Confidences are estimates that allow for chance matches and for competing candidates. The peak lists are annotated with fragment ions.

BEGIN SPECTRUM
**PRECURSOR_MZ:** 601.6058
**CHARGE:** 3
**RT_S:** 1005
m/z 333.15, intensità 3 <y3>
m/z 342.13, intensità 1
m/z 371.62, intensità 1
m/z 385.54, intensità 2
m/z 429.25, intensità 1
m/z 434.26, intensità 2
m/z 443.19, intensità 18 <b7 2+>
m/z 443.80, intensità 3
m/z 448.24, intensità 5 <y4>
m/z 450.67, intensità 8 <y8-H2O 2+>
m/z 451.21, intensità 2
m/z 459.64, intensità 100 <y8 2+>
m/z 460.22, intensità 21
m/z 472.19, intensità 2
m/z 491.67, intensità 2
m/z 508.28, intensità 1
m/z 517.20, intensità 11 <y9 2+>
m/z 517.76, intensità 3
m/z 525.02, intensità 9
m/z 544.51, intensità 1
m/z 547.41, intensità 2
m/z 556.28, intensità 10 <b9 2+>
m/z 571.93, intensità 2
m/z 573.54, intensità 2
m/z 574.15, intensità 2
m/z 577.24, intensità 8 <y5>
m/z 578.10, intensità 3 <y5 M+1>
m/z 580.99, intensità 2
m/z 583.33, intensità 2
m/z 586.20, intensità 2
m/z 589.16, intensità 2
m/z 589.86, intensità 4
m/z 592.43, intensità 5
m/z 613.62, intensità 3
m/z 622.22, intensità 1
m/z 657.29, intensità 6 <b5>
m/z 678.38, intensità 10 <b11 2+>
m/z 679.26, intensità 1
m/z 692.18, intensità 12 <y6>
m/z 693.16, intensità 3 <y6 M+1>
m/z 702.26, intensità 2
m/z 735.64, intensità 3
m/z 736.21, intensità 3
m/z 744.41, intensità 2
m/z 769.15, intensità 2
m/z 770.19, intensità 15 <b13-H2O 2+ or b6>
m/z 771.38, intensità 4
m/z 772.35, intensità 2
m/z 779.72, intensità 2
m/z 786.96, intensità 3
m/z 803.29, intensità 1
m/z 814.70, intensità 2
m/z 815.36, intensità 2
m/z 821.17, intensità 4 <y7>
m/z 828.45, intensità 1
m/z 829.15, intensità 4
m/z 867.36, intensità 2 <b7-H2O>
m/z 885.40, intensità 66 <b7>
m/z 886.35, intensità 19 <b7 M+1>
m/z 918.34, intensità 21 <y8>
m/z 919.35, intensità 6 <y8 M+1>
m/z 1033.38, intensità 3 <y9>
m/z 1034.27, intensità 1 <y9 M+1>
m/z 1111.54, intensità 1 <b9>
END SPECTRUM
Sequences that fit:
  LREEELDPEDEDSAR: 99%
Monoisotopic mass: 1801.7966 Da
Backbone bonds with an ion: 8 of 14
Source protein: DUF2150 family protein (VNG_1611C, Q9HPJ2)
Precursor neutral mass: 1801.796 Da

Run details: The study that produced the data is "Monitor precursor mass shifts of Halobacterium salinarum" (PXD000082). Species in the dataset: Halobacterium salinarum and Homo sapiens. Recorded for this sample: strain: NRC-1; material: gas vesicle-depleted cell lysate; medium: complex Halobacterium medium with trace metals (CM+). Digestion protease: trypsin. Run on LTQ Orbitrap, fragmented with CID. Fragment masses are of low resolution, good to about 0.5 m/z.